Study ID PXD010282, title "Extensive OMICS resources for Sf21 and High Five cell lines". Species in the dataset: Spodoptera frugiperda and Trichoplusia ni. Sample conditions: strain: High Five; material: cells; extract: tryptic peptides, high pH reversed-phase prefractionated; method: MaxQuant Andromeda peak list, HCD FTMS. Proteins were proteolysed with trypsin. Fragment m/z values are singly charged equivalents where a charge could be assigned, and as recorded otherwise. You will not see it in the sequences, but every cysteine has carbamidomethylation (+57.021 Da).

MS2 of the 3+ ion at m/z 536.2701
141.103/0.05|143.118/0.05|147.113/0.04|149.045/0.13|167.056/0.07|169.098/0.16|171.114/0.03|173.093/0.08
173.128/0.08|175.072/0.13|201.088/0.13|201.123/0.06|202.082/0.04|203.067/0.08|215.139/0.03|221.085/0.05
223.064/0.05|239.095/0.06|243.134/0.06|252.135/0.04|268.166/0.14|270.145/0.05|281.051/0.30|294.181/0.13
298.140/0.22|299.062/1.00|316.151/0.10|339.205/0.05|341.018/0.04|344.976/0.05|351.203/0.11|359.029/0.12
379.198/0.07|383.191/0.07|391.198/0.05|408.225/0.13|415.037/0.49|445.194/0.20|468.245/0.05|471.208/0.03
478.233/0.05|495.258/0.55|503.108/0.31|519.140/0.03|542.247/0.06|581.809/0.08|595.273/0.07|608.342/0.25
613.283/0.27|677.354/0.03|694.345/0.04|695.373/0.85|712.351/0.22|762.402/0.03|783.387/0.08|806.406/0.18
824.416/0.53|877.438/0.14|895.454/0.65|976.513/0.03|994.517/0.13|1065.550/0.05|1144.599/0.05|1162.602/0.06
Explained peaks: 147.113 y1 +K; 294.181 y2 +F; 408.225 y3 +N; 495.258 y4 +S; 608.342 y5 +L; 695.373 y6 +S; 824.416 y7 +E; 895.454 y8 +A; 994.517 y9 +V; 1065.550 y10 +A; 1162.602 y11 +P; 581.809 y11++; 203.067 b2 +DS; 316.151 b3 +I; 445.194 b4 +E; 542.247 b5 +P; 613.283 b6 +A; 712.351 b7 +V; 783.387 b8 +A; 391.198 y3-NH3; 478.233 y4-NH3; 806.406 y7-H2O; 877.438 y8-H2O; 976.513 y9-H2O; 1144.599 y11-H2O; 298.140 b3-H2O; 595.273 b6-H2O; 694.345 b7-H2O; 175.072 a2; 141.103 internal-PA-CO; 143.118 internal-AV-CO; 169.098 internal-PA; 171.114 internal-AV; 173.093 internal-AE-CO; 173.128 internal-SI-CO; 201.088 internal-AE; 201.123 internal-SI; 202.082 internal-SN; 215.139 internal-IE-CO; 243.134 internal-IE; 268.166 internal-PAV; 339.205 internal-PAVA; 468.245 internal-PAVAE
Rank 1: DSIEPAVAESLSNFK 0.99
Mods: none
Calculated monoisotopic mass: 1605.7886 Da
Mass error: -0.1 ppm
Protein match: Extended synaptotagmin-2-A isoform X1 (LOC113492714, A0A7E5VCV0)
Location: 135-149
Protein's organism: Trichoplusia ni
Neutral mass: 1605.788 Da
Residues the ladder does not order: D1-S2